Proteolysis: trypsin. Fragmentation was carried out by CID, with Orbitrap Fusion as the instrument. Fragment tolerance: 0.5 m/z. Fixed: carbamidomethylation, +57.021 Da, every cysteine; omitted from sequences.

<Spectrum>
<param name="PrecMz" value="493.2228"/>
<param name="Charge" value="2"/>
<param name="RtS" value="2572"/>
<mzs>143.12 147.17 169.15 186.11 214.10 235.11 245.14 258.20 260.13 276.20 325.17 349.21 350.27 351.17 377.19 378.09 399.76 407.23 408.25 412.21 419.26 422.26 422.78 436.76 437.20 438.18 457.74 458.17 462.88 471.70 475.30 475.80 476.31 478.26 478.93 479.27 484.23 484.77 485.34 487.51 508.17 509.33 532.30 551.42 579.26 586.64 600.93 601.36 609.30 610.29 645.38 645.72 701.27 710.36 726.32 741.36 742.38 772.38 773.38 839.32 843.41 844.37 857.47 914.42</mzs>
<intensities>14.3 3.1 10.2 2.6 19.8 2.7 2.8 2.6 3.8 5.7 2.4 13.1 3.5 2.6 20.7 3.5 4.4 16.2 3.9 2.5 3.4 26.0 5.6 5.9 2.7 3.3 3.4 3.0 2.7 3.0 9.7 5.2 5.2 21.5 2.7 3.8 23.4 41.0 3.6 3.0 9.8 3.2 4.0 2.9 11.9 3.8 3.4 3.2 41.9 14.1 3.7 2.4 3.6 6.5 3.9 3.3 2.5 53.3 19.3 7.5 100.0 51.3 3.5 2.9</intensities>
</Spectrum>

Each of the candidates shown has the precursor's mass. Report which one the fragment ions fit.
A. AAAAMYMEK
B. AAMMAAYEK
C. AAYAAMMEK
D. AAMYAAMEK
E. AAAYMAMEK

Which one? E, AAAYMAMEK.

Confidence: very strong, 99%
Annotated peaks:
- b2, 143.12
- y1, 147.17
- a3, 186.11
- b3, 214.10
- y2-H2O, 258.20
- y2, 276.20
- a4, 349.21
- b4, 377.19
- b4 13C, 378.09
- y3, 407.23
- y3 13C, 408.25
- y7^2+, 422.26
- y8^2+, 457.74
- y4, 478.26
- precursor-H2O^2+, 484.23
- b5, 508.17
- b5 13C, 509.33
- b6, 579.26
- y5, 609.30
- y5 13C, 610.29
- b7, 710.36
- y6, 772.38
- y6 13C, 773.38
- b8, 839.32
- y7, 843.41
- y7 13C, 844.37
- y8, 914.42